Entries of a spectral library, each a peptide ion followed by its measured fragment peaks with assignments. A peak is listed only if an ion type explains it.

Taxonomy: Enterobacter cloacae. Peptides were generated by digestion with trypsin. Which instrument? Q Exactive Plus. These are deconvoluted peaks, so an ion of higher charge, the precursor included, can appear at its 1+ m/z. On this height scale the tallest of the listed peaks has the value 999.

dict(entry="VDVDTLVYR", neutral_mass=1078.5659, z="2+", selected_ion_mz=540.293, mz=np.array([86.0972, 136.0758, 158.0927, 175.1194, 187.1080, 215.1028, 338.1836, 437.2538, 550.3398, 651.3835, 766.4098, 865.4775, 980.5060]), abundance=np.array([999, 164, 35, 217, 163, 186, 49, 71, 59, 232, 302, 243, 199]), ann=["imm(L/I)", "imm(Y)", "y1-17", "y1", "a2", "b2", "y2", "y3", "y4", "y5", "y6", "y7", "y8"])
P(correct): 99%

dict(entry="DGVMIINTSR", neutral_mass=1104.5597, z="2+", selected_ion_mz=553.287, mz=np.array([86.0972, 87.0560, 104.0535, 173.0561, 175.1193, 244.1300, 272.1250, 403.1650, 477.2431, 572.3162, 573.3046, 590.3271, 703.4113, 834.4520]), abundance=np.array([999, 46, 59, 62, 178, 88, 390, 71, 154, 38, 36, 481, 365, 626]), ann=["imm(L/I)", "imm(N)", "imm(M)", "b2", "y1", "a3", "b3", "b4", "y4", "y5-18", "y5-17", "y5", "y6", "y7"])
P(correct): 99%

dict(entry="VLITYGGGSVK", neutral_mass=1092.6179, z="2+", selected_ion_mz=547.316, mz=np.array([84.0816, 86.0972, 129.1026, 130.0867, 136.0760, 147.1132, 185.1653, 213.1603, 504.2762, 667.3438, 751.3708, 768.3896, 881.4744]), abundance=np.array([128, 999, 142, 71, 928, 110, 248, 207, 112, 143, 51, 251, 218]), ann=["imm(K-17)", "imm(L/I)", "y1-18", "y1-17", "imm(Y)", "y1", "a2", "b2", "y6", "y7", "y8-17", "y8", "y9"])
P(correct): 99%